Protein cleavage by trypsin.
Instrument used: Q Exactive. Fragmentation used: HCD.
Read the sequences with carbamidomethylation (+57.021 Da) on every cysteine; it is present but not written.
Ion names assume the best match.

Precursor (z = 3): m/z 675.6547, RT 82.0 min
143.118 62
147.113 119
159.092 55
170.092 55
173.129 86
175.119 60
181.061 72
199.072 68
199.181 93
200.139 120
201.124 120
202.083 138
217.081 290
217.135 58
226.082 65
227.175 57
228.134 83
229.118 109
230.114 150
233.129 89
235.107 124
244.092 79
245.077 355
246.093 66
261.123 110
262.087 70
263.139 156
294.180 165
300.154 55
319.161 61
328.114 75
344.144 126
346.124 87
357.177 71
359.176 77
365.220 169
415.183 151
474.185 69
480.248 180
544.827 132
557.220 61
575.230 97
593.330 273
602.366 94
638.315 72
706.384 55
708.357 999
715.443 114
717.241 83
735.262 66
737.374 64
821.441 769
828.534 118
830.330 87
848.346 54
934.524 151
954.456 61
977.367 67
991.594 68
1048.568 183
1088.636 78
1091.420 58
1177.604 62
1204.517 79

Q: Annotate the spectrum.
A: 147.11: y_1, 294.18: y_2, 365.22: y_3, 480.25: y_4, 593.33: y_5, 708.36: y_6, 821.44: y_7, 934.52: y_8, 1048.57: y_9, 1177.60: y_10, 245.08: b_2, 346.12: b_3, 474.19: b_4, 575.23: b_5, 735.26: b_6, 848.35: b_7, 1091.42: b_9, 1204.52: b_10, 328.11: b_3-18, 557.22: b_5-18, 830.33: b_7-18, 217.08: a_2, 199.18: int LI-28, 200.14: int NL-28, 201.12: int ID-28, 226.08: int EN-18, 227.18: int LI, 228.13: int NL, 229.12: int ID, 230.11: int TQ, 244.09: int EN, 262.09: int TC, 300.15: int IDA, 344.14: int DID, 357.18: int LEN, 415.18: int DIDA

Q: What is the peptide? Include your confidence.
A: DETQTCLENLIDIDAFK - near certain

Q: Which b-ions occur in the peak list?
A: b2, b3, b4, b5, b6, b7, b9 and b10.